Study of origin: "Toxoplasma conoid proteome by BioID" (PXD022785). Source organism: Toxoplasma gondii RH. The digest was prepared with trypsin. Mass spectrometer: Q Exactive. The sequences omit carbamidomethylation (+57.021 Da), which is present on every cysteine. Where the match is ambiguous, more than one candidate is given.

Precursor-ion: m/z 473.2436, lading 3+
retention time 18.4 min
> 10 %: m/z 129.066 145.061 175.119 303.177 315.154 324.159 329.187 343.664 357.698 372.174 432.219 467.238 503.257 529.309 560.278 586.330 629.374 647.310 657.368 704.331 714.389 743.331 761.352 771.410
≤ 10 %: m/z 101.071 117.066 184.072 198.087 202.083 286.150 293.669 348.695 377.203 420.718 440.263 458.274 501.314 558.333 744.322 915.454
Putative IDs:
1. RITSAGAGGSGAEQR [0.99]
Mods: none
Molecular formula: C55H96N22O22
Backbone bonds with an ion: 11 of 14
Taxon: Toxoplasma gondii
Measured neutral mass: 1416.709 Da
Peaks accounted for: 586.330 (b6), 560.278 (y5), 761.352 (y8), 657.368 (b7), 303.177 (y2), 647.310 (y6), 432.219 (y3), 503.257 (y4), 704.331 (y7), 629.374 (a7), 343.664 (y7-H2O 2+), 372.174 (y8-H2O 2+), 771.410 (b9), 714.389 (b8), 315.154 (y6-H2O 2+), 529.309 (b5), 175.119 (y1), 329.187 (b7 2+), 324.159 (y6 2+), 129.066 (AG internal), 467.238 (precursor-H2O 3+), 357.698 (b8 2+), 145.061 (GS internal), 440.263 (b4-H2O), 293.669 (b6 2+), 458.274 (b4), 101.071 (imm(Q)), 117.066 (GS-CO internal), 420.718 (b10-H2O 2+), 501.314 (a5), 377.203 (b9-H2O 2+), 202.083 (GGS internal), 286.150 (y2-NH3), 184.072 (GGS-H2O internal), 558.333 (a6), 744.322 (y8-NH3), 348.695 (b8-H2O 2+)